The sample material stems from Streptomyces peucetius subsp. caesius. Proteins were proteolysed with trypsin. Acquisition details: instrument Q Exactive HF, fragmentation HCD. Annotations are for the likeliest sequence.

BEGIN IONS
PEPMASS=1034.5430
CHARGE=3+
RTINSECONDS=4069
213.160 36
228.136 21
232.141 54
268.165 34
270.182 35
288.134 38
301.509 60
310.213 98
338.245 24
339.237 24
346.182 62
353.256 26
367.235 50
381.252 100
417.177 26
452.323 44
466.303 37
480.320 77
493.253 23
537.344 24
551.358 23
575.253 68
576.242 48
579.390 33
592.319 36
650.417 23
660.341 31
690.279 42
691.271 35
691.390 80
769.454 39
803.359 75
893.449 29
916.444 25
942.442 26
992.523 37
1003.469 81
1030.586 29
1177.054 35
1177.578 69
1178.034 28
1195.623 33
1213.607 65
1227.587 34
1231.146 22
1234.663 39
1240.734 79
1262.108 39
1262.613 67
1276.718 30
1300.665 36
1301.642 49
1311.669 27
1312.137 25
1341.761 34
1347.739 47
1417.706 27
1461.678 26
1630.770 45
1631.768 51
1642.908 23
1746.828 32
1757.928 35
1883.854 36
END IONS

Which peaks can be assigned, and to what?
232.141 → y2
346.182 → y3
575.253 → y5
288.134 → y5 2+
690.279 → y6
803.359 → y7
916.444 → y8
1003.469 → y9
1213.607 → y11
1300.665 → y12
1630.770 → y15
1177.054 → y22 2+
1262.108 → y24 2+
1311.669 → y25 2+
270.182 → b3
367.235 → b4
480.320 → b5
579.390 → b6
650.417 → b7
1195.623 → y11-H2O
339.237 → a4
452.323 → a5
268.165 → internal GLP
310.213 → internal PLV
381.252 → internal GLPL
1262.613 → y24 2+ M+1
1631.768 → y15 M+1

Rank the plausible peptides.
1. VGLPLVAVATNLAHDGLC(+57.02)SPISILDNDNGR - 99%

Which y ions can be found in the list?
y2, y3, y5, y6, y7, y8, y9, y11, y12, y15, y22, y24 and y25.

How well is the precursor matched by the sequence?
The error is +3.1 ppm relative to the theoretical m/z of 1034.5398.